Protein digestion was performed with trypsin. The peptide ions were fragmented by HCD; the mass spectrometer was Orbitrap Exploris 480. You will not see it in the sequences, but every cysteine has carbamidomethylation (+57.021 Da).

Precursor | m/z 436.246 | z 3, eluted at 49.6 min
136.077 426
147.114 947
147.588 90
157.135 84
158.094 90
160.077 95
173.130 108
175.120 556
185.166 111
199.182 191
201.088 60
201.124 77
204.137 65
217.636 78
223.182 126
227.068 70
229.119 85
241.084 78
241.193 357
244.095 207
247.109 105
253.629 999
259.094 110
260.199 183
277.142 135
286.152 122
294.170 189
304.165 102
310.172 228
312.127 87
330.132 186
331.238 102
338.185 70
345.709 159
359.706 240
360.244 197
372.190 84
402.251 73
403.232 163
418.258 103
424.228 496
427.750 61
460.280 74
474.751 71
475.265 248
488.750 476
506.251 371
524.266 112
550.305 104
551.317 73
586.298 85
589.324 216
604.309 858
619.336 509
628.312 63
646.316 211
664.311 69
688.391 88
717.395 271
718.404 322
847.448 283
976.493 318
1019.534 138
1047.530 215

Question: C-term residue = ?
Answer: Lysine, written K.

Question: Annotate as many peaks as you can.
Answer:
147.11,y1
260.20,y2
331.24,y3
460.28,y4
589.32,y5
688.39,y6
294.17,b2
147.59,b2++
506.25,b4
253.63,b4++
619.34,b5
310.17,b5++
718.40,b6
359.71,b6++
847.45,b7
424.23,b7++
976.49,b8
488.75,b8++
1047.53,b9
524.27,b9++
277.14,b2-NH3
1019.53,a9
201.09,int EA
201.12,int DL-CO
229.12,int DL
241.08,int EE-H2O
259.09,int EE
330.13,int EEA

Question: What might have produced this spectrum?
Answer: HRPDLVEEAIK
Posterior probability: 0.99

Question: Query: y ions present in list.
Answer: y1, y2, y3, y4, y5 and y6.

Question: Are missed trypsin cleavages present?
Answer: None.

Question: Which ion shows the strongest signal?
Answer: The signal at m/z 253.629 corresponds to b4++, namely the first 4 residues (HRPD), charge 2+.